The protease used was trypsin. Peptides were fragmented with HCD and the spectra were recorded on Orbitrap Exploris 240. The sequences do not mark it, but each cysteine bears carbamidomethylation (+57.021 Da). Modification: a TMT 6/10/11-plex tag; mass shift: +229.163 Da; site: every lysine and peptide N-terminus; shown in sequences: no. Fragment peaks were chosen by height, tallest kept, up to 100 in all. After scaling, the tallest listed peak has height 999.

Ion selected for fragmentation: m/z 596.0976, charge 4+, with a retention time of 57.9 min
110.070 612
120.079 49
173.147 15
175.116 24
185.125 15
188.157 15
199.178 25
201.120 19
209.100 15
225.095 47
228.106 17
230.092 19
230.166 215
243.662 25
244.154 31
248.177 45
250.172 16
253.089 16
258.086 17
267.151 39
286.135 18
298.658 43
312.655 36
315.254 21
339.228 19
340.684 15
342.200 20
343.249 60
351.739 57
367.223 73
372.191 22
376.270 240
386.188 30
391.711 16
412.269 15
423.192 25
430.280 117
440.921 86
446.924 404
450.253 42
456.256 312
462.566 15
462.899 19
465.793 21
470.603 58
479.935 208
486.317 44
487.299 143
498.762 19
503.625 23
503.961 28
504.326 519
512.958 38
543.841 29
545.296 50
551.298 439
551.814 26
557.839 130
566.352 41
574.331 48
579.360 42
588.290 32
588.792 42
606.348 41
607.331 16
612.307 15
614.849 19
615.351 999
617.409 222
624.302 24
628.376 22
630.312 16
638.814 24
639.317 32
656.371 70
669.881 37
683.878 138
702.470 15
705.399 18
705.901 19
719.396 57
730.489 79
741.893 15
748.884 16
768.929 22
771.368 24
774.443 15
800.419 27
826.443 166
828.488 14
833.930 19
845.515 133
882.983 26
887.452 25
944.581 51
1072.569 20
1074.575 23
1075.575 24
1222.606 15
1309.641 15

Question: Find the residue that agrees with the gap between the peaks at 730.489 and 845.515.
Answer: They sit 115.026 apart, and that matches aspartate (D) (residue mass 115.027).

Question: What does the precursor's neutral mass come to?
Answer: The neutral mass is 2380.361 Da, from (m/z − 1.00728) × 4.

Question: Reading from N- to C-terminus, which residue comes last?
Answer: Lysine (K)

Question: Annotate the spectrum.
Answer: 376.270 is y1 +K; 504.326 is y2 +Q; 617.409 is y3 +I; 730.489 is y4 +L; 845.515 is y5 +D; 944.581 is y6 +V; 343.249 is b1 +L; 430.280 is b2 +S; 656.371 is b4 +PE; 557.839 is b6²⁺ +TK; 615.351 is b7²⁺ +D; 683.878 is b8²⁺ +H; 456.256 is b8³⁺; 719.396 is b9²⁺ +A; 479.935 is b9³⁺; 768.929 is b10²⁺ +V; 512.958 is b10³⁺; 826.443 is b11²⁺ +D; 551.298 is b11³⁺; 882.983 is b12²⁺ +L; 486.317 is y2-H2O; 487.299 is y2-NH3; 244.154 is y2-NH3²⁺; 828.488 is y5-NH3; 412.269 is b2-H2O; 606.348 is b7-H2O²⁺; 315.254 is a1; 628.376 is a4; 209.100 is HA internal; 225.095 is DH-CO internal; 253.089 is DH internal; 286.135 is AVD internal; 342.200 is DLI internal; 423.192 is DHAV internal; 574.331 is TKD internal; 800.419 is PETKD internal; 110.070 is imm. H; 230.166 is cleaved tag

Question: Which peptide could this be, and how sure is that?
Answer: LSPETKDHAVDLIQK - 99%